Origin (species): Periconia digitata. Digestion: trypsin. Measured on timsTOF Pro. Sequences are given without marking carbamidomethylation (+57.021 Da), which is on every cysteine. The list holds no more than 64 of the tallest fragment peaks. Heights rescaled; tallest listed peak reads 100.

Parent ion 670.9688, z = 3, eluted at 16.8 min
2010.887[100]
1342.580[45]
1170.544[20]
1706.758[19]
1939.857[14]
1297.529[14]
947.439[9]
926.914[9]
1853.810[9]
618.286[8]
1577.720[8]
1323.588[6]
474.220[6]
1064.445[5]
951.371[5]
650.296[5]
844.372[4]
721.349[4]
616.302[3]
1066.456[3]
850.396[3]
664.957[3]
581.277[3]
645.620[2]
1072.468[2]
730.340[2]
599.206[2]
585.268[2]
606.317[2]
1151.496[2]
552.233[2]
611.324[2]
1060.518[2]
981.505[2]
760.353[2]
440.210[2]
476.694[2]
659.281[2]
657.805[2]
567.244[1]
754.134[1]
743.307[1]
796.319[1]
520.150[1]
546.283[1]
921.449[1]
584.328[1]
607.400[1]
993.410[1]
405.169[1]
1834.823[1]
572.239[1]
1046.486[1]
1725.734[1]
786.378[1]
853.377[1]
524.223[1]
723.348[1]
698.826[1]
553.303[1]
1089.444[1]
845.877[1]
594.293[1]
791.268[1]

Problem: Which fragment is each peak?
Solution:
  474.220 y8^2+
  581.277 y10^2+
  606.317 y5
  664.957 precursor-18^3+
  698.826 y12-17^2+
  721.349 y6
  844.372 y14-18^2+
  850.396 y7
  853.377 y14^2+
  926.914 y15^2+
  947.439 y8
  951.371 b8
  1060.518 y9
  1064.445 b9
  1834.823 y15-18
  1939.857 y16
  2010.887 precursor

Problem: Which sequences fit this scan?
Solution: ASFEYDHTLPEDSTDKR - 99%

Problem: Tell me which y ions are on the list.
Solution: y5, y6, y7, y8, y9, y10, y14, y15 and y16.

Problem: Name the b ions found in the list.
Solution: b8 and b9.

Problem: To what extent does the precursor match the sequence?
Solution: The computed m/z is 670.9728; the error is therefore -6.0 ppm.